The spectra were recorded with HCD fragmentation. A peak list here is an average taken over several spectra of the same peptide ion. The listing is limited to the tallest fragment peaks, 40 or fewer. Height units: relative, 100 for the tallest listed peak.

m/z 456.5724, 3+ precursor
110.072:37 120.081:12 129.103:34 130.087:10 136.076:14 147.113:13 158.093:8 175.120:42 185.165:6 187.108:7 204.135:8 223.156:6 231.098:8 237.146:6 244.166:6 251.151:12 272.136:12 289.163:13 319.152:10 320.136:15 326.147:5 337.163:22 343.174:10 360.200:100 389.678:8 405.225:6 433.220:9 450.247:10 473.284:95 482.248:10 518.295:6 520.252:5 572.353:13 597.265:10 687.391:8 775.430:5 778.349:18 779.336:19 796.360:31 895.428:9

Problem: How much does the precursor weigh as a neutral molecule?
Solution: 1366.695 Da, obtained as 3 × (m/z − 1.00728).

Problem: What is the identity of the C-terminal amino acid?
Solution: R, arginine.

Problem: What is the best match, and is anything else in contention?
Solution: QAHISGSDVIANR, probability 0.99

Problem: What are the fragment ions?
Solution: 110.072 H immonium; 158.093 y1-NH3; 175.120 y1; 223.156 int HI-CO; 237.146 y4 2+; 251.151 int HI; 272.136 y2-NH3; 289.163 y2; 319.152 b3-H2O; 320.136 b3-NH3; 337.163 b3; 343.174 y3-NH3; 360.200 y3; 389.678 b8-H2O 2+; 433.220 b4-NH3; 450.247 b4; 473.284 y4; 520.252 b5-NH3; 572.353 y5; 778.349 b8-H2O; 779.336 b8-NH3; 796.360 b8; 895.428 b9

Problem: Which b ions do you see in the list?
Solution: b3, b4, b8 and b9.

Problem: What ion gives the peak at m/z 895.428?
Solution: It is b9 at m/z 895.428: the first 9 residues (QAHISGSDV), charge 1+.

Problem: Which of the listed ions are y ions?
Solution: y1, y2, y3, y4 and y5.

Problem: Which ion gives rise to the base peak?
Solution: m/z 360.200, ion y3, the last 3 residues (ANR), charge 1+.